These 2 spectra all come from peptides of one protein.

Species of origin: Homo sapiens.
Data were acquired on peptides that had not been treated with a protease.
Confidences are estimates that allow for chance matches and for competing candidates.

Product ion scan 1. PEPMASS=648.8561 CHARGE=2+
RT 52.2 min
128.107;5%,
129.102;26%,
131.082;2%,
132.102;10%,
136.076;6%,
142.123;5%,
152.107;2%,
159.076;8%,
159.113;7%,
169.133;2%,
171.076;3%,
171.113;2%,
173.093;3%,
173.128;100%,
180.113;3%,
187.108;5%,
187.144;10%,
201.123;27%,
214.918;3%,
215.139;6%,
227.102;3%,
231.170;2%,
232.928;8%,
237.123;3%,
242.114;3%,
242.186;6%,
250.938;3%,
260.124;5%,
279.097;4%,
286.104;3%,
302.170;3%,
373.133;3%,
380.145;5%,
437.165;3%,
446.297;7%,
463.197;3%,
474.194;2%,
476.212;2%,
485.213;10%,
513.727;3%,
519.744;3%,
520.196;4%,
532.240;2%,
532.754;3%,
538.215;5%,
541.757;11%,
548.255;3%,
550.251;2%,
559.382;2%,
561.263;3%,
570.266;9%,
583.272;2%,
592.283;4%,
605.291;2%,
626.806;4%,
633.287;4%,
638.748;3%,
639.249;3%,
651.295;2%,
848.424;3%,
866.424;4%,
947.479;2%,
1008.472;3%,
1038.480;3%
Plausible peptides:
1) SITGTYDLKSVL - 0.99
Peak annotations:
128.107;5% unknown,
129.102;26% unknown,
131.082;2% unknown,
132.102;10% y1,
136.076;6% immonium Y,
142.123;5% unknown,
152.107;2% unknown,
159.076;8% unknown,
159.113;7% unknown,
169.133;2% unknown,
171.076;3% unknown,
171.113;2% unknown,
173.093;3% unknown,
173.128;100% a2,
180.113;3% unknown,
187.108;5% unknown,
187.144;10% unknown,
201.123;27% b2,
214.918;3% unknown,
215.139;6% unknown,
227.102;3% unknown,
231.170;2% y2,
232.928;8% unknown,
237.123;3% unknown,
242.114;3% internal TGT-H2O,
242.186;6% unknown,
250.938;3% unknown,
260.124;5% internal TGT,
279.097;4% unknown,
286.104;3% unknown,
302.170;3% b3,
373.133;3% unknown,
380.145;5% internal TYD,
437.165;3% internal GTYD,
446.297;7% y4,
463.197;3% unknown,
474.194;2% unknown,
476.212;2% unknown,
485.213;10% unknown,
513.727;3% unknown,
519.744;3% unknown,
520.196;4% unknown,
532.240;2% unknown,
532.754;3% unknown,
538.215;5% unknown,
541.757;11% unknown,
548.255;3% unknown,
550.251;2% unknown,
559.382;2% y5,
561.263;3% unknown,
570.266;9% unknown,
583.272;2% unknown,
592.283;4% unknown,
605.291;2% b6-H2O,
626.806;4% unknown,
633.287;4% unknown,
638.748;3% unknown,
639.249;3% unknown,
651.295;2% unknown,
848.424;3% unknown,
866.424;4% unknown,
947.479;2% unknown,
1008.472;3% unknown,
1038.480;3% unknown

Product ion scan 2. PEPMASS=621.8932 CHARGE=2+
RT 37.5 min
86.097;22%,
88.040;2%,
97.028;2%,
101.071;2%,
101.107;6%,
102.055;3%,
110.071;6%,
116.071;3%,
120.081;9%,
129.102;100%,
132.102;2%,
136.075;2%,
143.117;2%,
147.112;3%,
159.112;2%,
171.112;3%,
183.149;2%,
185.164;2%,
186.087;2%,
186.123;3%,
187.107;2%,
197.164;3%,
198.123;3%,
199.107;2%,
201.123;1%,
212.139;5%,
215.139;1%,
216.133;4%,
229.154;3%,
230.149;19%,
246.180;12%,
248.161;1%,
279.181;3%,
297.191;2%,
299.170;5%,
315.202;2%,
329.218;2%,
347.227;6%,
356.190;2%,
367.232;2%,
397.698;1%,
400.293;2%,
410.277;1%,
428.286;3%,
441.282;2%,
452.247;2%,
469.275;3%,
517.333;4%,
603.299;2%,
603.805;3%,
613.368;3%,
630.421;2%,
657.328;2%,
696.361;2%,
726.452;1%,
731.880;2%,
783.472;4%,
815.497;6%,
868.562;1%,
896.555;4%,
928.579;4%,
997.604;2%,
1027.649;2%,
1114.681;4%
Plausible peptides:
1) KSVLGQLGITKV - 0.99
Peak annotations:
86.097;22% immonium L/I,
88.040;2% unknown,
97.028;2% unknown,
101.071;2% immonium Q,
101.107;6% a1,
102.055;3% unknown,
110.071;6% unknown,
116.071;3% unknown,
120.081;9% unknown,
129.102;100% unknown,
132.102;2% unknown,
136.075;2% unknown,
143.117;2% unknown,
147.112;3% unknown,
159.112;2% unknown,
171.112;3% unknown,
183.149;2% unknown,
185.164;2% unknown,
186.087;2% unknown,
186.123;3% unknown,
187.107;2% unknown,
197.164;3% unknown,
198.123;3% b2-H2O,
199.107;2% b2-NH3,
201.123;1% unknown,
212.139;5% unknown,
215.139;1% unknown,
216.133;4% b2,
229.154;3% y2-NH3,
230.149;19% unknown,
246.180;12% y2,
248.161;1% unknown,
279.181;3% unknown,
297.191;2% b3-H2O,
299.170;5% internal LGQ,
315.202;2% b3,
329.218;2% y3-H2O,
347.227;6% y3,
356.190;2% internal GQLG,
367.232;2% unknown,
397.698;1% unknown,
400.293;2% a4,
410.277;1% b4-H2O,
428.286;3% b4,
441.282;2% unknown,
452.247;2% unknown,
469.275;3% unknown,
517.333;4% y5,
603.299;2% unknown,
603.805;3% unknown,
613.368;3% b6,
630.421;2% y6,
657.328;2% unknown,
696.361;2% unknown,
726.452;1% b7,
731.880;2% unknown,
783.472;4% b8,
815.497;6% y8,
868.562;1% a9,
896.555;4% b9,
928.579;4% y9,
997.604;2% b10,
1027.649;2% y10,
1114.681;4% y11

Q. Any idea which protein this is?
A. Alpha-1-antitrypsin (SERPINA1, P01009).

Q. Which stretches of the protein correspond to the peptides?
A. SITGTYDLKSVL (316-327), KSVLGQLGITKV (324-335).

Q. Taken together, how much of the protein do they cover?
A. In residues: 20 of 418, or 5%.